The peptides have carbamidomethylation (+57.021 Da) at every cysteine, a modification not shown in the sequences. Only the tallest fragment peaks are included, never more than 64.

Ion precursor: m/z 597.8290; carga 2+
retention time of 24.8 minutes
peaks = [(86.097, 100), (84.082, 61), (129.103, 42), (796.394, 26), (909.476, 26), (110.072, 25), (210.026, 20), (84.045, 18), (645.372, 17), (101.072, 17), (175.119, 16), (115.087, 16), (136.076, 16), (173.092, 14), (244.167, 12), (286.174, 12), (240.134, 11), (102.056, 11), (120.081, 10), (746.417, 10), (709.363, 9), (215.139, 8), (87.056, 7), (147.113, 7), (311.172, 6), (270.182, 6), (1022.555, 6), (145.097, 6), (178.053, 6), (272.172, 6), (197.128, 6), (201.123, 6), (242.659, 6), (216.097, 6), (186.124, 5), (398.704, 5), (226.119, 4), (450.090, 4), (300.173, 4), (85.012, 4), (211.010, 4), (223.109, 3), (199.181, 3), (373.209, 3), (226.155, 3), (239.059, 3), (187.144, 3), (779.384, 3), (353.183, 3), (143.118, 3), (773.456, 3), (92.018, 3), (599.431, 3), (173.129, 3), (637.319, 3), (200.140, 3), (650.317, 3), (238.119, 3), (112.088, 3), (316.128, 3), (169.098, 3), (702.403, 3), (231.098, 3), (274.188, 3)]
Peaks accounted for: 175.119 y(1) +R | 709.363 y(5) | 796.394 y(6) +S | 398.704 y(6)²⁺ | 909.476 y(7) +L | 1022.555 y(8) +I | 173.092 b(2) +TA | 286.174 b(3) +I | 145.097 a(2) | 84.045 imm E-H2O | 84.082 imm K-NH3 | 86.097 imm L/I | 87.056 imm N | 102.056 imm E | 112.088 imm R-NH3 | 136.076 imm Y
Peptide: TAILSNEKYR
Conf.: 0.99
Modified residues: none
Formula: C52H87N15O17
Matched intensity: 50%
Bonds covered: 5 of 9
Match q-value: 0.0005
Precursor neutral mass: 1193.643 Da
Order not shown by the fragments: T1-A2, N6-Y9

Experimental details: Cleavage enzyme: trypsin. Spectra from Q Exactive HF, fragmentation method HCD.